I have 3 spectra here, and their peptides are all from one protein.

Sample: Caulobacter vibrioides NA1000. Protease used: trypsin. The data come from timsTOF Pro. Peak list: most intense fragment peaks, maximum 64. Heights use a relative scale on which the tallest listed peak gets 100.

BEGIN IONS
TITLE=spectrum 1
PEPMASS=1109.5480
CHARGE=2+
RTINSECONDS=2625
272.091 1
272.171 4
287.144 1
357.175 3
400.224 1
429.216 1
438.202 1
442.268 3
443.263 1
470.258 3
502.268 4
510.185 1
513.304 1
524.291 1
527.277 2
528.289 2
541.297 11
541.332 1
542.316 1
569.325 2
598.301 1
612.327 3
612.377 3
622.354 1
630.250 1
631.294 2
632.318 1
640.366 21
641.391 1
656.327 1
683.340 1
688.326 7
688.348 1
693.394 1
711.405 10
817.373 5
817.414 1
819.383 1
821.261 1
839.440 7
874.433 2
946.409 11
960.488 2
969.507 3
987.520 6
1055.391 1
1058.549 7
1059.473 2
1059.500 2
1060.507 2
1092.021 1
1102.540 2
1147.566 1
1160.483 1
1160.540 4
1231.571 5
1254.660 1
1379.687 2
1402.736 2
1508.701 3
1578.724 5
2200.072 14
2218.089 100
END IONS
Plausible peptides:
- LADGLAVAEFATLEEGETEPR: 99%
Labelled peaks:
- 2218.089: precursor
- 640.366: b7
- 946.409: y8
- 541.297: b6
- 711.405: b8
- 1058.549: b11
- 688.326: y6
- 987.520: b10
- 817.373: y7
- 1578.724: y14
- 1231.571: y11
- 1160.540: y10
- 272.171: y2
- 502.268: y4
- 470.258: b5
- 969.507: b10-H2O
- 357.175: b4
- 442.268: a5
- 1060.507: y9 iso1
- 1059.500: y9
- 631.294: y5
- 1254.660: b13-H2O
- 513.304: a6
- 693.394: b8-H2O
- 622.354: b7-H2O

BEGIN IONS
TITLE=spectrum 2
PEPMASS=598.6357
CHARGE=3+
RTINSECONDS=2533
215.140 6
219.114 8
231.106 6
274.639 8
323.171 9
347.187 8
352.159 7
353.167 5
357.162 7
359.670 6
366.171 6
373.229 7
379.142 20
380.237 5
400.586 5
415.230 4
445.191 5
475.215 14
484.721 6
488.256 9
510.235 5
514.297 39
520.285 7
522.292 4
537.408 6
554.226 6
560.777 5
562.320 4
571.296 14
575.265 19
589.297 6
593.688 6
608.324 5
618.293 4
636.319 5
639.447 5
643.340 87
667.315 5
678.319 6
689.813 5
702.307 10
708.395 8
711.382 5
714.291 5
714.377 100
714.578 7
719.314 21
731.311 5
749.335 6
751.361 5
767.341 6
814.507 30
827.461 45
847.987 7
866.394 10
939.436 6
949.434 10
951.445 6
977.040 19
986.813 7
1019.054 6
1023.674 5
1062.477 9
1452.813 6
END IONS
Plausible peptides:
- FAC[Carbamidomethyl]PVSGFTIAEIEPR: 99%
Labelled peaks:
- 714.377: y6
- 643.340: y5
- 827.461: y7
- 514.297: y4
- 719.314: b7
- 379.142: b3
- 575.265: b5
- 219.114: b2
- 589.297: internal PVSGFT
- 215.140: internal TI

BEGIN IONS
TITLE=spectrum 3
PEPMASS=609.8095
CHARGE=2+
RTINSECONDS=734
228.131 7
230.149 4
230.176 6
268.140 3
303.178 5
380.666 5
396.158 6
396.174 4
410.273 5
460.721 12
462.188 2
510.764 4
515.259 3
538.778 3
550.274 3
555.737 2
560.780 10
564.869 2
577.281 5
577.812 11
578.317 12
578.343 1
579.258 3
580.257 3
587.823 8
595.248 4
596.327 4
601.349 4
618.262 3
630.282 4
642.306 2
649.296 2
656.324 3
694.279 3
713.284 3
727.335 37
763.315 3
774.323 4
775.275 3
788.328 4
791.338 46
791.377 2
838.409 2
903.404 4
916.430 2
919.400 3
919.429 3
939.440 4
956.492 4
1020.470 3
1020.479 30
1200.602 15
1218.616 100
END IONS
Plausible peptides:
- VVTKPDM[Oxidation]EQR: 99%
Labelled peaks:
- 1218.616: precursor
- 791.338: y6
- 727.335: y6-CH4SO
- 1020.479: y8
- 578.317: precursor-CH4SO²⁺ iso1
- 577.812: precursor-CH4SO²⁺
- 410.273: b4-H2O
- 303.178: y2
- 630.282: y5-CH4SO
- 396.174: y6²⁺
- 579.258: y4
- 515.259: y4-CH4SO
- 694.279: y5
- 919.429: y7

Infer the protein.
UvrABC system protein A (uvrA, A0A0H3CB72).

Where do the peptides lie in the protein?
VVTKPDMEQR (211-220), LADGLAVAEFATLEEGETEPR (231-251), FACPVSGFTIAEIEPR (259-274).

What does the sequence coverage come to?
The sequence coverage is 47 of 968 residues, equal to 5%.